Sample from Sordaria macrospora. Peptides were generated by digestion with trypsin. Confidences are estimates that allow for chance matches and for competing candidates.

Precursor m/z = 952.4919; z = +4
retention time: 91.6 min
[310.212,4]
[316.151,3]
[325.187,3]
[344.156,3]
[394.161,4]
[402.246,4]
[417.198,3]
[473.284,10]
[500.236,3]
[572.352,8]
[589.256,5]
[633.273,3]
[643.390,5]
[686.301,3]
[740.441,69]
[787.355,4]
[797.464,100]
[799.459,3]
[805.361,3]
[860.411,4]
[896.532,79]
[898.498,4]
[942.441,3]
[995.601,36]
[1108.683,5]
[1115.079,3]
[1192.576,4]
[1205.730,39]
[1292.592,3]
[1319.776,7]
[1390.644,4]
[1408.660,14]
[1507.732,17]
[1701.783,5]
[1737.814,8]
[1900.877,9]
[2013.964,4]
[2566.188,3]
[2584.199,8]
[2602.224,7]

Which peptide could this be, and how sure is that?
SLDTTDATFDNKVVTEYISGTTQNPLVVGPAVALNR
Reliability: secure

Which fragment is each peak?
310.212: internal-PLV
316.151: b3+
325.187: internal-NPL
344.156: internal-TQN
394.161: internal-TEY
402.246: y3+
417.198: b4+
473.284: y4+
500.236: b5-H2O+
572.352: y5+
633.273: b6+
643.390: y6+
686.301: b7-H2O+
740.441: y7+
787.355: b8-H2O+
797.464: y8+
805.361: b8+
860.411: b16-H2O++
896.532: y9+
995.601: y10+
1108.683: y11+
1205.730: y12+
1319.776: y13+
1390.644: b13-H2O+
1408.660: b13+
1507.732: b14+
1737.814: b16+
1900.877: b17+
2013.964: b18+
2584.199: b24-H2O+
2602.224: b24+

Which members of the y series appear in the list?
y3, y4, y5, y6, y7, y8, y9, y10, y11, y12 and y13.